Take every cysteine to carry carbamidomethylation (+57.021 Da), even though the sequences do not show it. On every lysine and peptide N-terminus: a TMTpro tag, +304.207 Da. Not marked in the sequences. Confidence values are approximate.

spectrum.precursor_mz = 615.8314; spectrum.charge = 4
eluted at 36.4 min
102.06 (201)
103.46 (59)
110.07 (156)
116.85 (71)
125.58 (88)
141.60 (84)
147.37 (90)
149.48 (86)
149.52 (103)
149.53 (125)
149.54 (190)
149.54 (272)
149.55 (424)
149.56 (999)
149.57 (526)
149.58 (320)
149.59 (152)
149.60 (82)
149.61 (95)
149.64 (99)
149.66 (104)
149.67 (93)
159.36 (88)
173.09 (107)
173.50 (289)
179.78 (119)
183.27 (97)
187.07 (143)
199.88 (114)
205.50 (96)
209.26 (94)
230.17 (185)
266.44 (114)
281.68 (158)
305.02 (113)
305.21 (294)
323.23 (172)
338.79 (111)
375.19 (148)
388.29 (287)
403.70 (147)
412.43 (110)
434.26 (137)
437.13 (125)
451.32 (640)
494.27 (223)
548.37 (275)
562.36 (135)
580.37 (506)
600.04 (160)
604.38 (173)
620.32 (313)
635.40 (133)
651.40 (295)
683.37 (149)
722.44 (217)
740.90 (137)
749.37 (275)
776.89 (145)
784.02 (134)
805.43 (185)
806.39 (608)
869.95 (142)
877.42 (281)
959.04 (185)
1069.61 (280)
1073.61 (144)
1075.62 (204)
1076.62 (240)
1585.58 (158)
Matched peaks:
| m/z | ion |
|---|---|
| 451.32 | y1 |
| 806.39 | b5 |
| 580.37 | y2 |
| 620.32 | b3 |
| 651.40 | y3 |
| 305.21 | tag ion |
| 877.42 | b6 |
| 749.37 | b4 |
| 722.44 | y4 |
| 102.06 | Imm-E |
| 805.43 | b10²⁺ |
| 604.38 | internal-GNK |
| 281.68 | y2-H2O²⁺ |
| 869.95 | b11²⁺ |
| 434.26 | b1 |
| 740.90 | b9²⁺ |
| 562.36 | y2-H2O |
Best candidate: EGEEGAGNKEEAAEK, very strong, 99%
Modified residues: only the fixed ones; Molecular formula: C85[13C]21H173N21[15N]6O38; Theoretical neutral mass: 2459.2961 Da; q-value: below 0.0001; Stretches of unproven order: G2-E3, G7-K9

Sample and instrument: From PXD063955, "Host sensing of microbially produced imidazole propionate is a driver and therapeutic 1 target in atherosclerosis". The sample derives from Mus musculus. The enzyme used for digestion was trypsin. The instrument was Orbitrap Fusion, and the fragmentation method was HCD.